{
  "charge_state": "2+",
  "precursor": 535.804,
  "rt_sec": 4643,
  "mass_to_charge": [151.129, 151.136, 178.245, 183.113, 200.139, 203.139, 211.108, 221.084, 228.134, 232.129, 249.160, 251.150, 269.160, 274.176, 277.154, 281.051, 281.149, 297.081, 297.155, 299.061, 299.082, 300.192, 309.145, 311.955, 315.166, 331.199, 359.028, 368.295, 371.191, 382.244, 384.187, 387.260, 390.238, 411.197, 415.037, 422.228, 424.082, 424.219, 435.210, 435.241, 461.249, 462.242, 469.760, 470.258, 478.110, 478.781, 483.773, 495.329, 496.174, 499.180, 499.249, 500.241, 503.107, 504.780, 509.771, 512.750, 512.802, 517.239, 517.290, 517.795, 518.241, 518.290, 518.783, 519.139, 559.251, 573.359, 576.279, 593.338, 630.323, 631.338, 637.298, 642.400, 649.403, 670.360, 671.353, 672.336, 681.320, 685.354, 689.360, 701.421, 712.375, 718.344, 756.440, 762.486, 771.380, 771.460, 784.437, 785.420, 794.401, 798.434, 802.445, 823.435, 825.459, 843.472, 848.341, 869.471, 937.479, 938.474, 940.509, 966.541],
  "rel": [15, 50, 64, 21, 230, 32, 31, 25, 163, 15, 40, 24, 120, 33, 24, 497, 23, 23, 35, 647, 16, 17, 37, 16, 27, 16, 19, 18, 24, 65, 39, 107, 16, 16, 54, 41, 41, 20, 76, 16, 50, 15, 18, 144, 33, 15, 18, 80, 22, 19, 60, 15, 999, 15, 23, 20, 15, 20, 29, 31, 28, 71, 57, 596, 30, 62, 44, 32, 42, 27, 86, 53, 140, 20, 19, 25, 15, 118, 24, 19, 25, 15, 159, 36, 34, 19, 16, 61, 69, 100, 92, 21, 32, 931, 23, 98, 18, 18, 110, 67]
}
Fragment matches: {"y2 +HL": 269.160, "y3 +I": 382.244, "y4 +L": 495.329, "y5 +F": 642.400, "y6 +N": 756.440, "y7 +S": 843.472, "y8++ +L": 478.781, "b2 +NL": 228.134, "b3 +S": 315.166, "b5 +NF": 576.279, "b6 +L": 689.360, "b7 +I": 802.445, "b8++ +H": 470.258, "y2-H2O": 251.150, "y7-H2O": 825.459, "b2-NH3": 211.108, "b3-H2O": 297.155, "b4-H2O": 411.197, "b5-NH3": 559.251, "b6-H2O": 671.353, "b6-NH3": 672.336, "b7-H2O": 784.437, "b7-NH3": 785.420, "b8-H2O++": 461.249, "a2": 200.139}
Candidate sequences:
1. NLSNFLIHL (confidence 99%)
Molecular formula: C50H79N13O13
Theoretical neutral mass: 1069.5920 Da
Matched intensity: 32%
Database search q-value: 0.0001
Stretches of unproven order: none
Likely co-fragmented peptide: GLAEQSVLAAL/2 at m/z 536.31, with y2 203.139, y3 274.176, b4 371.191, y4 387.260, b5 499.249, y6 573.359, b7 685.354, y7 701.421, b8 798.434, b9 869.471, b10 940.509

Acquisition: This sample is of Homo sapiens origin. No enzymatic digestion preceded the measurement of these peptides. These are CID spectra.